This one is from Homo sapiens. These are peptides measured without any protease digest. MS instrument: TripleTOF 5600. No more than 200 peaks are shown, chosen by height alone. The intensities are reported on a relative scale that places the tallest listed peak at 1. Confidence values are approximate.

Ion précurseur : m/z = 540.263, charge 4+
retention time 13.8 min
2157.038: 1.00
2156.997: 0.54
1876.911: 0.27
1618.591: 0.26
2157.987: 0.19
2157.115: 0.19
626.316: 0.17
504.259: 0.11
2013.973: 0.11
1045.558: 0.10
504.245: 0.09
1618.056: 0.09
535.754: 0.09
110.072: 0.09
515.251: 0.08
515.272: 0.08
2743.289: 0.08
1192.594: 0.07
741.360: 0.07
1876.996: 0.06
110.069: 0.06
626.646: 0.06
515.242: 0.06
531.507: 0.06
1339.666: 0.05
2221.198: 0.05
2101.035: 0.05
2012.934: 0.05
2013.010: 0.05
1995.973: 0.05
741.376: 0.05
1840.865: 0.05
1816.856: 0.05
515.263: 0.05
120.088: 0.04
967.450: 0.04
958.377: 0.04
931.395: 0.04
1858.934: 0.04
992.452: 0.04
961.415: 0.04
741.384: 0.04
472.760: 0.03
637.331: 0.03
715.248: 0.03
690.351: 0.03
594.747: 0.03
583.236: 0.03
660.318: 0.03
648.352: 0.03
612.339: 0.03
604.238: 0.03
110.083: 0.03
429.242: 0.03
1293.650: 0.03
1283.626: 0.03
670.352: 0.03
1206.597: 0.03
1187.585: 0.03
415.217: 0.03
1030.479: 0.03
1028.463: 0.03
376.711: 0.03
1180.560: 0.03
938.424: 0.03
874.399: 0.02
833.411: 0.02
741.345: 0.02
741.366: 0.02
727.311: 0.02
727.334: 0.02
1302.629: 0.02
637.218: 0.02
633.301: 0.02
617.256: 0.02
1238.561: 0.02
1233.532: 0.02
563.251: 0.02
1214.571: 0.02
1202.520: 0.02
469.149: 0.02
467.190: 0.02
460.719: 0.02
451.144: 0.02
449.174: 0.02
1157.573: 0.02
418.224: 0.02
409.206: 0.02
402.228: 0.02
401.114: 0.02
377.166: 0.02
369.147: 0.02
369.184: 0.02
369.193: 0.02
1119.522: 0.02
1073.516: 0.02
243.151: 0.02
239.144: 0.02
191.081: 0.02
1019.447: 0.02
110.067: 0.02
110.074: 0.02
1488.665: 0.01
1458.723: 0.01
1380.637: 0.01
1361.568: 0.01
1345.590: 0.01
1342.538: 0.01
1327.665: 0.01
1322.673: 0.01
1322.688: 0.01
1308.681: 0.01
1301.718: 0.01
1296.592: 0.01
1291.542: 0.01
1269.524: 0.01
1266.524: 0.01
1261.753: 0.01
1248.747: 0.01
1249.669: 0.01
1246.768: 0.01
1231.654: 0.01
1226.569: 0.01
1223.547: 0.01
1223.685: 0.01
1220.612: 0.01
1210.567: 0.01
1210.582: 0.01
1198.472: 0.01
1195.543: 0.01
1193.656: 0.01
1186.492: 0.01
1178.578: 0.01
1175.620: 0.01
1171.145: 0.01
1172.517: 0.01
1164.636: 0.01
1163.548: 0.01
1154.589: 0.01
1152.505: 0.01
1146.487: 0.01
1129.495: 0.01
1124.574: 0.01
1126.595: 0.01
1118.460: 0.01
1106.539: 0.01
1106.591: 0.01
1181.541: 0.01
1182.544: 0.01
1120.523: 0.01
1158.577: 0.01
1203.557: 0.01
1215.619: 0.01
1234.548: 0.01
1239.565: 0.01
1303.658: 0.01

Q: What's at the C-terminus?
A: Glutamate, symbol E.

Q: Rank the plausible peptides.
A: GSHSMRYFFTSVSRPGRGE
Estimated probability: 99%

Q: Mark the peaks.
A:
mz,ion
418.224,y4
515.263,y5
429.242,y8++
472.760,y9++
1045.558,y10
1192.594,y11
1339.666,y12
670.352,y12++
1876.911,y16
626.316,y16+++
2013.973,y17
504.259,y17++++
2101.035,y18
369.147,b4
1214.571,b10
741.366,y7-NH3
1175.620,y11-NH3
1322.673,y12-NH3
1858.934,y16-H2O
1995.973,y17-H2O
1283.626,b11-H2O
535.754,prec-H2O++++
110.072,imm H
626.646,y16+++ M+1